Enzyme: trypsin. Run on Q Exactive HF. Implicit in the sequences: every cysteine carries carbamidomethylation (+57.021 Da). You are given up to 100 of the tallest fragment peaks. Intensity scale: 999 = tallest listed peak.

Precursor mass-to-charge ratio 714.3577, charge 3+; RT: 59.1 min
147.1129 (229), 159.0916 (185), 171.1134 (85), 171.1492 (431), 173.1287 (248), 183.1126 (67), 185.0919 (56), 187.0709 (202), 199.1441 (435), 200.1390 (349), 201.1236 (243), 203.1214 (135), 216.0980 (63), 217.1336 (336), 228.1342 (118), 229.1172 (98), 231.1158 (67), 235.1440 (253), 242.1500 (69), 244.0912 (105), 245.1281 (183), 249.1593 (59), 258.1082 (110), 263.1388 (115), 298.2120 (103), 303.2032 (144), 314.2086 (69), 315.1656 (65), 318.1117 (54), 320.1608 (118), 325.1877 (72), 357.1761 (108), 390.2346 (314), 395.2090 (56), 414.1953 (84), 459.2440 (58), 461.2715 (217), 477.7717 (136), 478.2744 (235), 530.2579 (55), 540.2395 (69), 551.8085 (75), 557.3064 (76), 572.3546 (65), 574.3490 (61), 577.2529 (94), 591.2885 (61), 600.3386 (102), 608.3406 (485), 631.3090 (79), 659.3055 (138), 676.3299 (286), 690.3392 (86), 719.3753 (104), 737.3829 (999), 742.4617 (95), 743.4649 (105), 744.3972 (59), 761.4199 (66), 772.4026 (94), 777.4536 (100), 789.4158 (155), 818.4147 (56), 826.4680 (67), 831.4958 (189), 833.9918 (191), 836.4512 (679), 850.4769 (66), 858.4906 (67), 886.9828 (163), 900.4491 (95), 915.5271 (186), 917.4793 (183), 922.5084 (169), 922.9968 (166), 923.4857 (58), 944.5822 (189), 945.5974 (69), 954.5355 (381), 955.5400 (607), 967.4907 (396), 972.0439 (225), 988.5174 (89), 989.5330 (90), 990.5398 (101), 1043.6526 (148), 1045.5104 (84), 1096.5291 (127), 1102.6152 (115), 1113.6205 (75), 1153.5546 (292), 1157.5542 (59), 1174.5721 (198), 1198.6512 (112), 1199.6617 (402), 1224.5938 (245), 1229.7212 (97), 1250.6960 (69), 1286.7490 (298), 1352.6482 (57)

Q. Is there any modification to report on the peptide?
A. Modifications to report: none.

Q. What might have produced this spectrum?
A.
1. VYGLNEIQAGEMVEFASGVK | 0.99

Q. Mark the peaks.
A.
147.1129 → y_1
303.2032 → y_3
390.2346 → y_4
461.2715 → y_5
608.3406 → y_6
737.3829 → y_7
836.4512 → y_8
967.4907 → y_9
1096.5291 → y_10
1153.5546 → y_11
1224.5938 → y_12
1352.6482 → y_13
263.1388 → b_2
320.1608 → b_3
676.3299 → b_6
789.4158 → b_7
917.4793 → b_8
988.5174 → b_9
1174.5721 → b_11
719.3753 → y_7-18
245.1281 → b_2-18
530.2579 → b_5-17
659.3055 → b_6-17
900.4491 → b_8-17
1157.5542 → b_11-17
235.1440 → a_2
761.4199 → a_7
216.0980 → internal-ASG
258.1082 → internal-AGE
315.1656 → internal-ASGV
318.1117 → internal-GEM
357.1761 → internal-LNE
414.1953 → internal-GLNE